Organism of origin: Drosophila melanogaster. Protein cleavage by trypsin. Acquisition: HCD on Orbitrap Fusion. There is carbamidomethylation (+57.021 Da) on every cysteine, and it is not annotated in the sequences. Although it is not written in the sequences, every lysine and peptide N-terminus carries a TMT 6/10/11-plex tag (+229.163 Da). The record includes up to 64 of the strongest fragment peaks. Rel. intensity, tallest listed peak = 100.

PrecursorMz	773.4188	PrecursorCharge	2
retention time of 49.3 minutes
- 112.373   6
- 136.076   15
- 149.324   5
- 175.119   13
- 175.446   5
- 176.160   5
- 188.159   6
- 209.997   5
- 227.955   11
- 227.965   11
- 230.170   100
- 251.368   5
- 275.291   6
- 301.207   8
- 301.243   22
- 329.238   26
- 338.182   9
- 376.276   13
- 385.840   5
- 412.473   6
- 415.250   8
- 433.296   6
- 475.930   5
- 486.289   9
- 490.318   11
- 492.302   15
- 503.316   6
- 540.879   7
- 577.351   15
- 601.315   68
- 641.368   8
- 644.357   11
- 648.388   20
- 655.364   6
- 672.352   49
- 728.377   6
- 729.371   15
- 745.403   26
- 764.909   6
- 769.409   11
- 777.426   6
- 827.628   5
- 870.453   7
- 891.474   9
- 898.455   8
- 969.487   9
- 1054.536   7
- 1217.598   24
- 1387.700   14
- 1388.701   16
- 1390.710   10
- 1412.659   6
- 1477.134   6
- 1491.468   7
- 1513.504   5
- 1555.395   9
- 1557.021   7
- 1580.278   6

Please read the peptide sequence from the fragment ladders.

The uncharged mass of the precursor at m/z 773.4188 (2+) is 1544.823 Da.

y ions read from the C-terminal end; the starting point is water plus a proton (19.018):
y1 376.276: +357.258 = K(+229.16)
y2 433.296: +57.020 = G
y3 490.318: +57.022 = G
y4 577.351: +87.033 = S
y5 648.388: +71.037 = A
y6 777.426: +129.038 = E
y7 891.474: +114.048 = N
y8 1054.536: +163.062 = Y
y9 1217.598: +163.062 = Y
How far from the last y ion to MH+? 328.23 = V with the terminal +229.16

Start at 1.007 (a proton) and follow the b series from the N-terminus:
b1 329.238: +328.231 = V with the terminal +229.16
b2 492.302: +163.064 = Y
b3 655.364: +163.062 = Y
b4 769.409: +114.045 = N
b5 898.455: +129.046 = E
b6 969.487: +71.032 = A

matched_peptide = VYYNEASGGK; calculated_mass = 1544.824 Da.

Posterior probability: 0.99
Identified fragments: 230.170 [tag ion]; 329.238 [b1]; 1217.598 [y9]; 301.243 [a1]; 648.388 [y5]; 492.302 [b2]; 577.351 [y4]; 136.076 [imm Y]; 376.276 [y1]; 490.318 [y3]; 769.409 [b4]; 891.474 [y7]; 969.487 [b6]; 898.455 [b5]; 870.453 [a5]; 1054.536 [y8]; 764.909 [prec-NH3²⁺]; 655.364 [b3]; 433.296 [y2]; 777.426 [y6]